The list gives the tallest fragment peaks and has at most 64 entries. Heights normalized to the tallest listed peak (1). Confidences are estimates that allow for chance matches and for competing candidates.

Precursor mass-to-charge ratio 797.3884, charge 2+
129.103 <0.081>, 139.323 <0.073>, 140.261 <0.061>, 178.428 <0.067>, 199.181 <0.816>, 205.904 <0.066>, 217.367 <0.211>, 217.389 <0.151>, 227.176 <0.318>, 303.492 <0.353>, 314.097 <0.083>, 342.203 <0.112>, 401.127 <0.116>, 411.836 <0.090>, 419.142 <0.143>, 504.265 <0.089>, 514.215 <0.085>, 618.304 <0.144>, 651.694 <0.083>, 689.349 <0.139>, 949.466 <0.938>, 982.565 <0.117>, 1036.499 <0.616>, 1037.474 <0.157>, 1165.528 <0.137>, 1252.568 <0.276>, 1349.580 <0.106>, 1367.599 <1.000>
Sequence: LIDSESPYANEVEK
ID confidence: firm
Next best: none
Calculated monoisotopic mass: 1592.7570 Da
Precursor mass error: +3.3 ppm
Matched intensity: 74%
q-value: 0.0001
From protein: Karst, isoform E (kst, A8JNJ6)
Position in protein: 1936-1949
Species: Drosophila melanogaster
Neutral mass: 1592.762 Da
Peaks accounted for: y1-H2O (129.103), a2 (199.181), b2 (227.176), b3 (342.203), int DSES (419.142), y4 (504.265), y5 (618.304), y6 (689.349), y8 (949.466), y9 (1036.499), y10 (1165.528), y11 (1252.568), y12-H2O (1349.580), y12 (1367.599)

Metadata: The sample derives from Drosophila melanogaster. Sample conditions: material: cultured cells; medium: Schneider's Drosophila medium; time: 48 h. Proteins were cut into peptides with trypsin. Instrument used: Q Exactive HF. Fragmentation used: HCD.